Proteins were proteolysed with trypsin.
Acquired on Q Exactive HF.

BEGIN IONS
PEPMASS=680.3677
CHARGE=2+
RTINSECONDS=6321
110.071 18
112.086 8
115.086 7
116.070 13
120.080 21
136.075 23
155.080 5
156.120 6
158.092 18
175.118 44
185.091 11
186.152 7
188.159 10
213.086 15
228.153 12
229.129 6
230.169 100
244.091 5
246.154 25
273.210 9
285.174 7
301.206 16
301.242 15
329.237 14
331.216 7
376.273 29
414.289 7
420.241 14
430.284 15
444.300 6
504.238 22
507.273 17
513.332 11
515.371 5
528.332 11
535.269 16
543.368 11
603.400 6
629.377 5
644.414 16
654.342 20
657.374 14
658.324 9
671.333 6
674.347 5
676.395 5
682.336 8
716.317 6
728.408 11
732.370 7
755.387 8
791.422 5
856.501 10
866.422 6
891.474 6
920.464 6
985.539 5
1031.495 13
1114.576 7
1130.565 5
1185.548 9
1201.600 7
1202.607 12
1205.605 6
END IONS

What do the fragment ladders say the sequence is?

Precursor (2+) at m/z 680.3677: neutral mass 1358.721 Da.

Beginning at water plus a proton (19.018), read the y ions from the C-terminus:
y1 175.118: +156.100 = R
y2 246.154: +71.036 = A
y4 504.238: +258.084 = tentatively E + E
y6 716.317: +212.079 = a gap (could be D + P, in either order)
y ion 1031.495: +315.178 = an unresolved gap
The last y ion falls 328.23 short of MH+, which corresponds to V with the terminal +229.16

b series (read from the N-terminus; start 1.007, a proton):
b1 329.237: +328.230 = V with the terminal +229.16
b2 430.284: +101.047 = T
b3 543.368: +113.084 = L/I
b4 644.414: +101.046 = T
b6 856.501: +212.087 = a gap (could be D + P, in either order)
b7 985.539: +129.038 = E
b8 1114.576: +129.037 = E
Step from the last b ion to MH+ less water: 227.14 = a gap (could be A + R, or L/I + N, or Q + V, in either order)

Partial sequence: [TMT6plex]-VTLT<212.087>EEAR. I and L are not distinguished.

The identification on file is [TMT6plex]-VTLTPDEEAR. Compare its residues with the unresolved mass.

212.087 = PD (calculated 212.080)
Calculated mass 1358.724 Da; observed 1358.721 Da.

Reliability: high
Marked peaks: intact tag (230.169); y1 (175.118); y2 (246.154); y4 (504.238); y1-17 (158.092); b4 (644.414); a1 (301.242); b2 (430.284); b1 (329.237); y9 (1031.495); b3 (543.368); b6 (856.501); Imm-R-17 (112.086); b8 (1114.576); y6 (716.317); y2-17 (229.129); b7 (985.539); a3 (515.371)